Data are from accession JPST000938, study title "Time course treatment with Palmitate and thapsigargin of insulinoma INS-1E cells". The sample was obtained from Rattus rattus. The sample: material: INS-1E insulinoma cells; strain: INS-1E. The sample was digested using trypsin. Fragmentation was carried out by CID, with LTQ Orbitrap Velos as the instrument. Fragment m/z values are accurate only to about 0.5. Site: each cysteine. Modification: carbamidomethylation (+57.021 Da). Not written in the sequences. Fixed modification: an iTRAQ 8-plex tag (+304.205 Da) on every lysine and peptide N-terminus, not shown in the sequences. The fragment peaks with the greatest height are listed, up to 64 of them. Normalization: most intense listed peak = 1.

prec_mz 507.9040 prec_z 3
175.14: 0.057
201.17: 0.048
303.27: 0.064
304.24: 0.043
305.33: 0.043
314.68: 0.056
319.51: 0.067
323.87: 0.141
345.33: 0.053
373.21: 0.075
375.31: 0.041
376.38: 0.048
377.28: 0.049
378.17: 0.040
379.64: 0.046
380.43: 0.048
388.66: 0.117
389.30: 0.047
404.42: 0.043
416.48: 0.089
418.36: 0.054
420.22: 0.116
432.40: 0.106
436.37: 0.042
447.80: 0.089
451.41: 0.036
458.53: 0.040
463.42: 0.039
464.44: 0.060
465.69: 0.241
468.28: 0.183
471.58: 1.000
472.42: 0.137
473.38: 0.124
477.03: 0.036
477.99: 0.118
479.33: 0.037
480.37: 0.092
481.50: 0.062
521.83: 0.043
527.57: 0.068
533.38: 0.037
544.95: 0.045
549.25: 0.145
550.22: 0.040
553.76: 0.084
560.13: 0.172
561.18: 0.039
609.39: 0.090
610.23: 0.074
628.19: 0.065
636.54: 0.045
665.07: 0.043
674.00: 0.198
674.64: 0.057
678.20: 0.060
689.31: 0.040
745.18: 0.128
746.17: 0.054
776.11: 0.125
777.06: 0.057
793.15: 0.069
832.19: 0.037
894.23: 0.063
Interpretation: YCTDDM[Oxidation]LQR
Assignment confidence: very likely
PTMs: oxidation on M6
Intensity explained: 31%
Cleavages seen: 7 of 8
Source protein: Putative pre-mRNA-splicing factor ATP-dependent RNA helicase DHX32 (Dhx32, A6HX39)
Residues whose order the peaks leave open: T3-D4
Annotation: y1 (175.14) | y2 (303.27) | y3 (416.48) | y7(2+) (447.80) | b1 (468.28) | b5-H2O(2+) (471.58) | b5(2+) (480.37) | b6(2+) (553.76) | b2 (628.19) | y5 (678.20)